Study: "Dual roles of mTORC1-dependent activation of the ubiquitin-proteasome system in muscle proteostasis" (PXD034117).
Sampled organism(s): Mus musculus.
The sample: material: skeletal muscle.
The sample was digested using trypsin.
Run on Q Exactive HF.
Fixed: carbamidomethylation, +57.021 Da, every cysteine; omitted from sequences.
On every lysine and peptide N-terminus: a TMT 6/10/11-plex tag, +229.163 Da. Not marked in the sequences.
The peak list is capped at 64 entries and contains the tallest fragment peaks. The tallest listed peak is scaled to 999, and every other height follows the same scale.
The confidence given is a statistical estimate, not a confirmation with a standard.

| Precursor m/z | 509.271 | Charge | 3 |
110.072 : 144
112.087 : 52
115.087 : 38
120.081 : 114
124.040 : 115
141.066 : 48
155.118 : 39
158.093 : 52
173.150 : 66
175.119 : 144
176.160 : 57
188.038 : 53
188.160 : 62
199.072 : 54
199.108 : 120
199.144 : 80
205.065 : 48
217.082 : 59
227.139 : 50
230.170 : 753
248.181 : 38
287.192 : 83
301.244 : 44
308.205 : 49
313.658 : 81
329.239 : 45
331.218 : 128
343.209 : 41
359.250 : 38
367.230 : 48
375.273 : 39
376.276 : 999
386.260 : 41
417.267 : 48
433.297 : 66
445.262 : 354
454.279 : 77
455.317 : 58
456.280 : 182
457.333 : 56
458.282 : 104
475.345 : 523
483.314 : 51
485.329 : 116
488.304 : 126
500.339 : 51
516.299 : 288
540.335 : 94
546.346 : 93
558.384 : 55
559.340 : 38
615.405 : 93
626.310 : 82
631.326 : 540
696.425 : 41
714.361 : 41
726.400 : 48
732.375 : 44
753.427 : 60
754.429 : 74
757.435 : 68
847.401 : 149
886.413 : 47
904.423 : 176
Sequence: TNADTDGM[Oxidation]VK
Estimated confidence: 0.99
PTMs: oxidation on M8
Elemental formula: C57[13C]8H110N14[15N]2O23S
Matched intensity: 60%
Bond coverage: 9 of 9
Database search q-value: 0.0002
Precursor neutral mass: 1524.791 Da
Stretches of unproven order: none
Assigned peaks: {"y1": 376.276, "y2": 475.345, "b1": 331.218, "b2": 445.262, "b3": 516.299, "b4": 631.326, "b5": 732.375, "b6": 847.401, "b7": 904.423, "y1-NH3": 359.250, "y2-H2O": 457.333, "y3-CH4SO": 558.384, "y4-CH4SO": 615.405, "b5-H2O": 714.361, "b7-H2O": 886.413, "a2": 417.267, "a3": 488.304, "internal DT-H2O": 199.072, "internal GM[Oxidation]": 205.065, "internal DT": 217.082, "cleaved tag": 230.170}